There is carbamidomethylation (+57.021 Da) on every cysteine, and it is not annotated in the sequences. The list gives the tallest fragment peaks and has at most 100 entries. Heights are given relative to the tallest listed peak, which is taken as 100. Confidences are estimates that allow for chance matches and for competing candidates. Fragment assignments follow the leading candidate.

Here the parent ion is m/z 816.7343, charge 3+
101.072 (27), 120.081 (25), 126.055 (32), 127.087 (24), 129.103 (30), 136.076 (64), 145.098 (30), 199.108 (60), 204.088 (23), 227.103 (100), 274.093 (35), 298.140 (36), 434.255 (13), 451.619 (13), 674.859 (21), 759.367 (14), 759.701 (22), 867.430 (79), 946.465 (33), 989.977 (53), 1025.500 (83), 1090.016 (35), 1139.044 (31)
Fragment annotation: y3 = 434.255 | y15²⁺ = 867.430 | y17²⁺ = 946.465 | y18²⁺ = 989.977 | y19²⁺ = 1025.500 | y20²⁺ = 1090.016 | y21³⁺ = 759.367 | y1-H2O = 129.103 | a2 = 145.098 | APE internal = 298.140 | y21³⁺ isotope = 759.701
Possible identities: {"TAPEASGTPSSDAVSRLEEEMRK": 0.90}
Modified residues: none | Elemental formula: C99H166N30O40S | Error: +8.7 ppm | Explained intensity: 48% | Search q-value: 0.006 | Protein match: Coronin (CORO1A, F6Q6X3) | Location: 382-404 | Taxon: Equus caballus | Measured neutral mass: 2447.181 Da

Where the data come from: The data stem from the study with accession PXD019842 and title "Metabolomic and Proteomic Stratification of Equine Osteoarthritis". The sample under study is from Equus caballus. The sample: material: synovial fluid; extract: ProteoMiner depleted. Enzyme: trypsin. The mass spectrometer was Q Exactive.